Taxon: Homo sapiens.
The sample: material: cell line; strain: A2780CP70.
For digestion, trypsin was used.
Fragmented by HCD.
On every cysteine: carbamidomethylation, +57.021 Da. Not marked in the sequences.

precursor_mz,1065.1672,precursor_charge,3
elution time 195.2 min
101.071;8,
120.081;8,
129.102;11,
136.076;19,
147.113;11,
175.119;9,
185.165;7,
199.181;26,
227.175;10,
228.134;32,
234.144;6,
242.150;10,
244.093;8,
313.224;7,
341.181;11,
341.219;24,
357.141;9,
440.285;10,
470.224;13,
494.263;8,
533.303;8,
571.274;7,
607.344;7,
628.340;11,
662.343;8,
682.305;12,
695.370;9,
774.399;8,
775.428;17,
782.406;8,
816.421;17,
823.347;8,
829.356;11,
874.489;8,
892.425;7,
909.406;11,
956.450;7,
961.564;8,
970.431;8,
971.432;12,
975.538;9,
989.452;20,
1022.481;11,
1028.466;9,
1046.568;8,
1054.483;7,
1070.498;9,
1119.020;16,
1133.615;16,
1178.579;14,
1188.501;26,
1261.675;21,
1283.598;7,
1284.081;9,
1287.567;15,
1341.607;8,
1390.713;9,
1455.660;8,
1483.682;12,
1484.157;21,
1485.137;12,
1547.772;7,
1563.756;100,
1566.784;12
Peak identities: y(1)+ 147.113; y(4)+ 533.303; y(5)+ 662.343; y(6)+ 775.428; y(7)+ 874.489; y(8)+ 975.538; y(9)+ 1046.568; y(10)+ 1133.615; y(12)+ 1261.675; y(13)++ 695.370; y(15)+ 1547.772; y(15)++ 774.399; y(20)++ 1054.483; y(21)++ 1119.020; y(27)+++ 970.431; y(28)++ 1483.682; b(2)+ 227.175; b(9)+ 956.450; y(1)-H2O+ 129.102; a(2)+ 199.181; imm(Q) 101.071
Sequences that fit:
* LIGPSCDNVEEDMNASAQGASATVLEETRK as its M+1 isotope | very likely, 90%
Modified residues: only the fixed ones; Formula: C129H214N38O52S2; Calculated monoisotopic mass: 3191.4711 Da; Bonds covered: 15 of 29; Source protein: E3 ubiquitin-protein ligase HERC2 (HERC2, O95714); Position in protein: 1820-1849; Precursor neutral mass: 3192.480 Da (M+1 peak)